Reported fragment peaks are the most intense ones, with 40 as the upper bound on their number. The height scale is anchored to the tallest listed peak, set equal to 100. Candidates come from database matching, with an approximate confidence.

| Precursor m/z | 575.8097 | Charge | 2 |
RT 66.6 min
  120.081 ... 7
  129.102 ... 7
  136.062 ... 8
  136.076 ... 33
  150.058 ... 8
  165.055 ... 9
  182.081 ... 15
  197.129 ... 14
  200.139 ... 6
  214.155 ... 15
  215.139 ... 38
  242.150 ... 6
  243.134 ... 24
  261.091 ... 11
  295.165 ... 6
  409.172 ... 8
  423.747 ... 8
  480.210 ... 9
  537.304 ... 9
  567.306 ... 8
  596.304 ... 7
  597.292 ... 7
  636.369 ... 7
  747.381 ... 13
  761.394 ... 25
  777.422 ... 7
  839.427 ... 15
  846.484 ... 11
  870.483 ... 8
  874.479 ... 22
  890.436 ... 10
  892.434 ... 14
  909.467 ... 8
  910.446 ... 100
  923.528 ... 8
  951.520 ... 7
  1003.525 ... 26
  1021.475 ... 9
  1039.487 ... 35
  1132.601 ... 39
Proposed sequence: QLDSAVKNLY
ID confidence: almost certain
Modified residues: none
Formula: C51H83N13O17
Monoisotopic mass: 1149.6030 Da
Precursor mass error: +1.6 ppm
Intensity explained: 24%
Taxon: Homo sapiens
Observed mass: 1149.605 Da
Residues whose order the peaks leave open: Q1-L2, D3-A5, K7-N8
Fragment ions:
  120.081 ... 7 <?>
  129.102 ... 7 <?>
  136.062 ... 8 <?>
  136.076 ... 33 <immonium Y>
  150.058 ... 8 <?>
  165.055 ... 9 <?>
  182.081 ... 15 <y(1)>
  197.129 ... 14 <?>
  200.139 ... 6 <?>
  214.155 ... 15 <a(2)>
  215.139 ... 38 <?>
  242.150 ... 6 <b(2)>
  243.134 ... 24 <?>
  261.091 ... 11 <?>
  295.165 ... 6 <y(2)>
  409.172 ... 8 <?>
  423.747 ... 8 <?>
  480.210 ... 9 <?>
  537.304 ... 9 <y(4)>
  567.306 ... 8 <?>
  596.304 ... 7 <b(6)-H2O>
  597.292 ... 7 <b(6)-NH3>
  636.369 ... 7 <y(5)>
  747.381 ... 13 <?>
  761.394 ... 25 <?>
  777.422 ... 7 <?>
  839.427 ... 15 <b(8)-NH3>
  846.484 ... 11 <?>
  870.483 ... 8 <?>
  874.479 ... 22 <?>
  890.436 ... 10 <?>
  892.434 ... 14 <y(8)-NH3>
  909.467 ... 8 <y(8)>
  910.446 ... 100 <?>
  923.528 ... 8 <?>
  951.520 ... 7 <b(9)-H2O>
  1003.525 ... 26 <?>
  1021.475 ... 9 <?>
  1039.487 ... 35 <?>
  1132.601 ... 39 <?>

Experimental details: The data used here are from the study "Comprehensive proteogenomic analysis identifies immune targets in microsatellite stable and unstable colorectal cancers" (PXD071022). Sample from Homo sapiens. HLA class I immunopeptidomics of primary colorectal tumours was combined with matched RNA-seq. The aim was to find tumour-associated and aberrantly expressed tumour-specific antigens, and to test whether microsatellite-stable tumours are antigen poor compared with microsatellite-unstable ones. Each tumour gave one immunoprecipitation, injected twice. Experimental condition: material: primary tumor tissue (large intestine); clinical group: mucinous adenocarcinoma; extract: HLA class I peptides (W6/32 immunoprecipitation). Which protease was used? None; the peptides were measured undigested. For these measurements the instrument was Orbitrap Ascend.